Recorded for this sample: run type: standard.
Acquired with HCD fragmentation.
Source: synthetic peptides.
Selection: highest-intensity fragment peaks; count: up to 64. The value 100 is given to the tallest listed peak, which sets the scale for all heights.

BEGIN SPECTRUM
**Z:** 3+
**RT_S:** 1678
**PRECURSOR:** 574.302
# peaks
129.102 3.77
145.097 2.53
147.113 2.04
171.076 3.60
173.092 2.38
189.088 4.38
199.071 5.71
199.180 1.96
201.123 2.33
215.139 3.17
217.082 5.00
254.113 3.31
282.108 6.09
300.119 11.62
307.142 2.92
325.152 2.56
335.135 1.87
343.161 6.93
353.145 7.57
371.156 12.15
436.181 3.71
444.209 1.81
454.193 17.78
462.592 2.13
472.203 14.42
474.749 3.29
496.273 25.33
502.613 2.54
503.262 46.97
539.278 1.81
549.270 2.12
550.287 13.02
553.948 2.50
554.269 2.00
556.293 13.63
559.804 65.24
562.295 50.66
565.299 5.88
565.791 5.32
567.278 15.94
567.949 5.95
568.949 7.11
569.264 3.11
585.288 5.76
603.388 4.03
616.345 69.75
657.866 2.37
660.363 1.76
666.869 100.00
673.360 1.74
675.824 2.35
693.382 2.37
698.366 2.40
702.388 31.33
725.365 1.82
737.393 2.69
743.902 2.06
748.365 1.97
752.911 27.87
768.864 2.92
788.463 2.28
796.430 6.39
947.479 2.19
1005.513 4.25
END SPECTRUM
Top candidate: ESTATLLGC(cam)NASIQKK 99%
Modified residues: carbamidomethylation on C9
Calculated monoisotopic mass: 1719.8825 Da
Backbone bonds with an ion: 11 of 15
Observed mass: 1719.884 Da
Ion assignments:
* 129.10 = y1-H2O+
* 145.10 = int(TA-CO)
* 147.11 = y1+
* 173.09 = int(TA)
* 189.09 = a2+
* 199.07 = b2-H2O+
* 201.12 = int(SI)
* 215.14 = int(TL)
* 217.08 = b2+
* 300.12 = b3-H2O+
* 371.16 = b4-H2O+
* 472.20 = b5-H2O+
* 474.75 = y8++
* 503.26 = y9++
* 559.80 = y10++
* 585.29 = b6-H2O+
* 603.39 = y5+
* 616.35 = y11++
* 657.87 = y12-H2O++
* 666.87 = y12++
* 693.38 = y13-H2O++
* 698.37 = b7-H2O+
* 702.39 = y13++
* 743.90 = y14-H2O++
* 752.91 = y14++
* 788.46 = y7+
* 796.43 = y15++
* 1005.51 = y9+